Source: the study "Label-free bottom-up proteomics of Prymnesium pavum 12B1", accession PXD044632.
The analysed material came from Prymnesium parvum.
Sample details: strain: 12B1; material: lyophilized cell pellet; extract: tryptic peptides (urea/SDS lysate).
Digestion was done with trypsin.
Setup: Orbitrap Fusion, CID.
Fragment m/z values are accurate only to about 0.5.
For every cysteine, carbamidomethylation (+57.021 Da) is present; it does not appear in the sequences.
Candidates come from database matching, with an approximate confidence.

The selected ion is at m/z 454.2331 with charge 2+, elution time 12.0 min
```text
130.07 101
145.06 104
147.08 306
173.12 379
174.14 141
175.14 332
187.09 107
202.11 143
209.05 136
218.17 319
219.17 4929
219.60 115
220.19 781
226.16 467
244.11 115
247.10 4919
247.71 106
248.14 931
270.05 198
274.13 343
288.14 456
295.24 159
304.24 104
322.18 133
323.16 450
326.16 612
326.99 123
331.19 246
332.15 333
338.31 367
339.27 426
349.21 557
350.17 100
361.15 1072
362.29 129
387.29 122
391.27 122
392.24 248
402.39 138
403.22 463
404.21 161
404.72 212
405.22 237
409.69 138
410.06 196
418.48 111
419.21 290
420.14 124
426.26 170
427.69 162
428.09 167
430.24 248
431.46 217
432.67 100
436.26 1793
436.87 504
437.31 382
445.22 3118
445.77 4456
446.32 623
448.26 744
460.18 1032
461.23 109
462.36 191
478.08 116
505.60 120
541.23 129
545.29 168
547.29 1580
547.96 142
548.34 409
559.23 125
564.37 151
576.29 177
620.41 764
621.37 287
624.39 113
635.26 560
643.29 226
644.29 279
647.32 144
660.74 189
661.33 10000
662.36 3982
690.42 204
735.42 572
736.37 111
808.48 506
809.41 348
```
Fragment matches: y1 +K (147.08), y2 +A (218.17), y3 +N (332.15), y4 +A (403.22), y5 +G (460.18), y6 +S (547.29), y6++ (274.13), y7 +N (661.33), y7++ (331.19), y8 +F (808.48), y8++ (404.72), b2 +VF (247.10), b3 +N (361.15), b4 +S (448.26), b7 +GAN (690.42), y7-H2O (643.29), y7-NH3 (644.29), b4-H2O (430.24), a2 (219.17), precursor-H2O++ (445.22), b3 isotope (362.29), y4 isotope (404.21), y5 isotope (461.23), y7 isotope (662.36)
Interpretation: VFNSGANAK
Conf.: 99%
Modified residues: none
Elemental formula: C39H62N12O13
Monoisotopic mass: 906.4559 Da
Intensity explained: 61%
Backbone bonds with an ion: 8 of 8
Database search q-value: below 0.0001
Protein: Branched-chain-amino-acid transaminase (AB1Y20_015676, A0AB34K0Y0)
Protein's organism: Prymnesium parvum
Stretches of unproven order: none